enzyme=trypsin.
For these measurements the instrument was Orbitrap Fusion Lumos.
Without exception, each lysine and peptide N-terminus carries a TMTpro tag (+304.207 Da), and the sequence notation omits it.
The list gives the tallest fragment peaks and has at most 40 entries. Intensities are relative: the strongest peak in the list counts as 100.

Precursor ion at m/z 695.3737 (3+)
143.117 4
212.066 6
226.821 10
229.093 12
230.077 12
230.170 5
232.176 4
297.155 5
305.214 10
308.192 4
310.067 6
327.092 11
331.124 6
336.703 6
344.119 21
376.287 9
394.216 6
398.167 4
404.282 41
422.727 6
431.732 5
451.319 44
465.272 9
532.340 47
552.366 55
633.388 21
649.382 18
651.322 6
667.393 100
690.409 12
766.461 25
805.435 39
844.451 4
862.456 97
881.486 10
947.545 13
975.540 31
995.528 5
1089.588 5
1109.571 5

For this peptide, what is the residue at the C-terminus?
It is lysine (K).

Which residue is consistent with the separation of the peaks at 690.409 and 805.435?
The residue mass of aspartate (D) is 115.027, which matches the gap of 115.026.

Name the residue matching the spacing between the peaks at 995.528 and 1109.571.
The step is 114.043; asparagine (N) has residue mass 114.043 and matches it.

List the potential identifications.
VQTGDGINNDVDTK (0.99)

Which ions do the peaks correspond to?
229.093,internal-NN
230.077,internal-ND
305.214,whole tag
331.124,internal-TGDG
344.119,internal-NND
376.287,a1+
404.282,b1+
451.319,y1+
532.340,b2+
552.366,y2+
633.388,b3+
649.382,y3-H2O+
667.393,y3+
690.409,b4+
766.461,y4+
805.435,b5+
844.451,b6-H2O+
862.456,b6+
881.486,y5+
947.545,a7+
975.540,b7+
995.528,y6+
1089.588,b8+
1109.571,y7+

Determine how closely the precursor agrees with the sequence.
From the calculated m/z, 695.3754, an error of -2.4 ppm follows.

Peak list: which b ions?
b1, b2, b3, b4, b5, b6, b7 and b8.